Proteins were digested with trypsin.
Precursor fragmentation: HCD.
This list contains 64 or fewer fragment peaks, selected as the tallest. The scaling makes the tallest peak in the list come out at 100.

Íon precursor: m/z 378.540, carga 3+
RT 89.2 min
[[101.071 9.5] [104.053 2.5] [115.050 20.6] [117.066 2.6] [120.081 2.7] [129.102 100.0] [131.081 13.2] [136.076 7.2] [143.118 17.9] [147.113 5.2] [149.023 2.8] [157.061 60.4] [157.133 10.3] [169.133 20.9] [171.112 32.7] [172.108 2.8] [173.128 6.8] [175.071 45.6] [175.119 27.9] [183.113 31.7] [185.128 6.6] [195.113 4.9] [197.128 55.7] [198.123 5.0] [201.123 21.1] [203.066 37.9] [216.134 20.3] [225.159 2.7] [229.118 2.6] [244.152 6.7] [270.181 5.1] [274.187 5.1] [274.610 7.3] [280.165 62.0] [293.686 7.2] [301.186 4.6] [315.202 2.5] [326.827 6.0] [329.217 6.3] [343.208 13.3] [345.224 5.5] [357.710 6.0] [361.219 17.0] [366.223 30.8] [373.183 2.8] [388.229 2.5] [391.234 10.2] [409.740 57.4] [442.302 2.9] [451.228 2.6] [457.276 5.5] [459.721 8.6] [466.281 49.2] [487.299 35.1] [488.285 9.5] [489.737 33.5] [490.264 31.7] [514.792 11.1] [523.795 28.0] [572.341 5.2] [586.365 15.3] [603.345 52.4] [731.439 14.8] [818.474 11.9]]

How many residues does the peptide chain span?
10 residues in total.

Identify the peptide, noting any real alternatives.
{"SDLSKLESVR": 0.90}

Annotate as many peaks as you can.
{"172.11": "y3-H2O(2+)", "175.07": "a2", "175.12": "y1", "203.07": "b2", "274.19": "y2", "329.22": "int LSK", "343.21": "y3-H2O", "357.71": "y6-NH3(2+)", "361.22": "y3", "366.22": "y6(2+)", "409.74": "y7(2+)", "442.30": "int LSKL", "457.28": "y8-H2O(2+)", "466.28": "y8(2+)", "490.26": "y4", "514.79": "y9-H2O(2+)", "523.80": "y9(2+)", "603.35": "y5", "731.44": "y6", "818.47": "y7"}

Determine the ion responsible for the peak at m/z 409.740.
m/z: 409.740 | Ion: y7(2+) | Description: the last 7 residues (SKLESVR), charge 2+

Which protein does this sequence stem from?
Msx2-interacting protein (SPEN, Q96T58), residues 927 to 936.

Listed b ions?
b2.